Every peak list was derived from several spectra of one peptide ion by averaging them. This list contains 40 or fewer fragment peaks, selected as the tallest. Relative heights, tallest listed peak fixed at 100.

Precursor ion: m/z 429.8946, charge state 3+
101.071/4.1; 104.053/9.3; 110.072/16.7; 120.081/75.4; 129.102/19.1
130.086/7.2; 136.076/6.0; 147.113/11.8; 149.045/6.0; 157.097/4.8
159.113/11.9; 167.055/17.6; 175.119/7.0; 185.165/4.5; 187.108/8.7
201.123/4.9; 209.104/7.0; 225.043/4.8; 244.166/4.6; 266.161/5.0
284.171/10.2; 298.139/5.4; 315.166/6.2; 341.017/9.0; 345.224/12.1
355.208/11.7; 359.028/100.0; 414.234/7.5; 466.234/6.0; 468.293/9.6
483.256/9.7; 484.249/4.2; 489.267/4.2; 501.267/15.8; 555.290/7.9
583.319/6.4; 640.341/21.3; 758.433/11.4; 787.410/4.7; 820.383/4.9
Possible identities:
1) KGEVSFGDIAHK: 99%
PTMs: none; Bonds covered: 9 of 11
Interpreted peaks:
imm(H): 110.072
imm(F): 120.081
y1-H2O: 129.102
y1-NH3: 130.086
y1: 147.113
int VS-CO: 159.113
int VS: 187.108
int AH: 209.104
y2-H2O: 266.161
y2: 284.171
b3-NH3: 298.139
b3: 315.166
y3: 355.208
b4: 414.234
y4: 468.293
b5-H2O: 483.256
b5: 501.267
y5: 583.319
y6: 640.341
y7: 787.410
b8: 820.383

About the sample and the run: Sample organism: Escherichia coli. Which fragmentation method? HCD.